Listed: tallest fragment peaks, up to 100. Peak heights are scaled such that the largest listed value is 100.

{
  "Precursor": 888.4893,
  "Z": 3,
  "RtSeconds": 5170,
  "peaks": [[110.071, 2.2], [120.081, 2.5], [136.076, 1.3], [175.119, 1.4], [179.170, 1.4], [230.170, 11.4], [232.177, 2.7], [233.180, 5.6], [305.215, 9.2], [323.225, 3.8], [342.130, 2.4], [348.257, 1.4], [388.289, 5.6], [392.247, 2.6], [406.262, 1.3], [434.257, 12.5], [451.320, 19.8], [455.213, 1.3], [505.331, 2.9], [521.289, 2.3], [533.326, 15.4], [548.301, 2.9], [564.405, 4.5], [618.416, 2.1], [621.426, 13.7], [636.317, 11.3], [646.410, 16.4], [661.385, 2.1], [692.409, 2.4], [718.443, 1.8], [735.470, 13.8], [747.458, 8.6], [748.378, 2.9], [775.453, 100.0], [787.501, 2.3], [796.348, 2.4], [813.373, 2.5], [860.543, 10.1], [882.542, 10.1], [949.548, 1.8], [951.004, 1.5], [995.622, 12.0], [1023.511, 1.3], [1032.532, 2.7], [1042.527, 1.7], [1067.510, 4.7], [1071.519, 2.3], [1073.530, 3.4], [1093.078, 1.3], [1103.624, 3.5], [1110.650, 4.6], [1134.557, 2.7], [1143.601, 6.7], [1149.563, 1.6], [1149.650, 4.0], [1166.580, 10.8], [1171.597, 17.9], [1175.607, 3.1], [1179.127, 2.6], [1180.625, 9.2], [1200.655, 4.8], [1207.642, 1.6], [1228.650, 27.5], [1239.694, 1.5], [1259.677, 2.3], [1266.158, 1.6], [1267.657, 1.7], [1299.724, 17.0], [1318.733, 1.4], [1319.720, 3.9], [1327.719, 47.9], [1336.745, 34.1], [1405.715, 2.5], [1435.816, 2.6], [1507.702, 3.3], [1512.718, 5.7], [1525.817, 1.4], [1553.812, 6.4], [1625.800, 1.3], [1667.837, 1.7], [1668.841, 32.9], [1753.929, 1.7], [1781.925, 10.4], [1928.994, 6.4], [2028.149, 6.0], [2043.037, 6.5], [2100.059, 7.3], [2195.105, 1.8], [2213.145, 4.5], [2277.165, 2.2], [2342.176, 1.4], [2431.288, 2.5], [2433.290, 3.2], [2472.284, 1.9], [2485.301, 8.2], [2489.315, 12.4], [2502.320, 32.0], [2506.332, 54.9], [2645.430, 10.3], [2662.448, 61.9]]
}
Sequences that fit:
* (+304.21)-SEDC(+57.02)K(+304.21)VPEDLFNGLK(+304.21) | confident
Calculated mass: 2662.4458 Da; Precursor error: +0.1 ppm; Intensity explained: 40%; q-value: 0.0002; Source protein: Tetratricopeptide repeat domain 1 (Ttc1, A0ABK0LFF9); Protein positions: 5-19
Assignments:
| m/z | ion |
|---|---|
| 451.320 | y1 |
| 564.405 | y2 |
| 621.426 | y3 |
| 735.470 | y4 |
| 882.542 | y5 |
| 995.622 | y6 |
| 1110.650 | y7 |
| 1239.694 | y8 |
| 1336.745 | y9 |
| 1435.816 | y10 |
| 2028.149 | y12 |
| 392.247 | b1 |
| 521.289 | b2 |
| 636.317 | b3 |
| 796.348 | b4 |
| 1228.650 | b5 |
| 1327.719 | b6 |
| 1553.812 | b8 |
| 1668.841 | b9 |
| 1781.925 | b10 |
| 1928.994 | b11 |
| 2043.037 | b12 |
| 2100.059 | b13 |
| 2213.145 | b14 |
| 718.443 | y4-NH3 |
| 1318.733 | y9-H2O |
| 1319.720 | y9-NH3 |
| 1200.655 | a5 |
| 1299.724 | a6 |
| 1525.817 | a8 |
| 1753.929 | a10 |
| 342.130 | internal PED |
| 455.213 | internal PEDL |
| 692.409 | internal C(+57.02)K(+304.21)V |
| 120.081 | imm. F |
| 305.215 | tag ion |

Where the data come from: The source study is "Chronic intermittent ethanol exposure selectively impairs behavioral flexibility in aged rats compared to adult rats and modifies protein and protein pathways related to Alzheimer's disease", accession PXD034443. Organism of origin: Rattus norvegicus. Experimental condition: material: hippocampus; time: young adult (8 weeks old at start); tmt mix: ethanol gavage and water gavage rats; fraction: 2. Proteins were subjected to digestion with trypsin. Acquisition instrument: Q Exactive HF.